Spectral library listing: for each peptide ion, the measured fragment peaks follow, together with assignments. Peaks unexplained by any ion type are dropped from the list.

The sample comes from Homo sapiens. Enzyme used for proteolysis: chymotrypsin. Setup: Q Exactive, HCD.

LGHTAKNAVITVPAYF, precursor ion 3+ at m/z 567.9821
120.081	75	imm. F
136.076	100	imm. Y
141.102	9	int PA-CO
166.086	83	y(1)
169.097	25	int PA
197.128	4	int VP
268.166	3	int VPA
308.171	5	b(3)
329.149	19	y(2)
332.160	8	int PAY
397.219	3	b(8) 2+
446.753	10	b(9) 2+
480.255	3	b(5)
503.296	7	b(10) 2+
544.814	23	b(11)-H2O 2+
553.819	19	b(11) 2+
594.348	19	b(12)-H2O 2+
603.353	8	b(12) 2+
793.428	3	b(8)
892.500	11	b(9)
1005.582	7	b(10)
1088.620	4	b(11)-H2O
1106.631	5	b(11)
1187.686	5	b(12)-H2O
1205.698	11	b(12)
Confidence in the match: very high, 99%

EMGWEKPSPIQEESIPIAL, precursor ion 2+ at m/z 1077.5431
159.092	5	imm. W
183.149	67	int PI-CO
185.128	5	y(2)-H2O
203.139	7	y(2)
211.144	70	int PI
233.096	3	a(2)
258.109	5	int QE
282.181	40	int PIA
316.222	5	y(3)
318.109	3	b(3)
339.201	4	int PIQ
413.275	100	y(4)
476.197	4	a(4)
486.180	5	b(4)-H2O
504.185	3	b(4)
523.286	3	int PSPIQ
526.359	5	y(5)
597.288	4	int PIQEE
615.224	4	b(5)-H2O
633.233	6	b(5)
652.331	3	int PSPIQE
706.827	4	b(12) 2+
761.334	4	b(6)
805.859	12	b(14)-H2O 2+
927.404	6	b(8)-H2O
945.419	7	b(8)
1137.537	6	b(10)-H2O
1155.539	10	b(10)
1265.600	4	b(11)-H2O
1283.608	7	b(11)
1412.655	4	b(12)
1541.691	4	b(13)
1610.710	7	b(14)-H2O
1628.727	6	b(14)
1713.816	12	a(15)
1723.798	15	b(15)-H2O
1741.807	38	b(15)
Confidence in the match: very high, 99%

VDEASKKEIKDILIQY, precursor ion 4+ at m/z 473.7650
136.076	79	imm. Y
182.081	100	y(1)
187.108	11	a(2)
215.102	20	b(2)
292.129	8	y(2)-H2O
293.112	30	y(2)-NH3
316.113	3	int DEA
344.145	7	b(3)
415.182	3	b(4)
470.300	4	int IKDI
564.822	3	b(10) 2+
622.331	3	b(11) 2+
669.867	5	b(12)-H2O 2+
678.872	19	b(12) 2+
726.407	5	b(13)-H2O 2+
735.413	47	b(13) 2+
791.952	8	b(14) 2+
1000.537	4	b(9)
Confidence in the match: very high, 99%